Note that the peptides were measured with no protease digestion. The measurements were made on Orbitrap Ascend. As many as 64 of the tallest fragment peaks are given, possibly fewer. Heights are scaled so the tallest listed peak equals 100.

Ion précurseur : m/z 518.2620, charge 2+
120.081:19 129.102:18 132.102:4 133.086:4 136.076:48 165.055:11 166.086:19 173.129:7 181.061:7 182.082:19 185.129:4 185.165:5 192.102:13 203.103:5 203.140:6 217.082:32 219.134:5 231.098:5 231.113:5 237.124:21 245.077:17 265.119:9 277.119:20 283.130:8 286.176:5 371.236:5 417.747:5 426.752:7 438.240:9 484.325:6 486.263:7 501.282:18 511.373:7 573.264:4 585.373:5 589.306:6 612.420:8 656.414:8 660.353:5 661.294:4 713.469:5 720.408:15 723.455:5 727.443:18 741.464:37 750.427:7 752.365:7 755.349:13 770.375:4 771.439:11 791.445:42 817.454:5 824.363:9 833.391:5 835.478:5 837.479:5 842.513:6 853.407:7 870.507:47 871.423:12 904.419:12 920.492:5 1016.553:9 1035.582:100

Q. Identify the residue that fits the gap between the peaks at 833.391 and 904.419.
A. Gap: 71.028 | Match: alanine (A) | Residue mass: 71.037

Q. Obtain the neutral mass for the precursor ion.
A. 1034.509 Da, which is the difference m/z − 1.00728 multiplied by 2.

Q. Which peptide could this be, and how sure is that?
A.
* DEATRLM[Oxidation]AL (prob. 0.99)

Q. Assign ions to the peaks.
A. 132.10 y1 +L; 203.14 y2 +A; 720.41 y6; 791.45 y7 +A; 920.49 y8 +E; 245.08 b2 +DE; 573.26 b5 +ATR; 833.39 b7 +LM[Oxidation]; 904.42 b8 +A; 185.13 y2-H2O; 286.18 y3-CH4SO; 656.41 y6-CH4SO; 727.44 y7-CH4SO; 217.08 a2; 486.26 parent-CH4SO^2+

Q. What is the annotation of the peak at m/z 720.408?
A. The peak at m/z 720.408 is the ion y6, which here means the last 6 residues (TRLMAL), charge 1+.

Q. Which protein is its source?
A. Ribosomal biogenesis factor (RBIS, Q8N0T1), residues 91 to 99.

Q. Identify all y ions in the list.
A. y1, y2, y6, y7 and y8.

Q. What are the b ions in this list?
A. b2, b5, b7 and b8.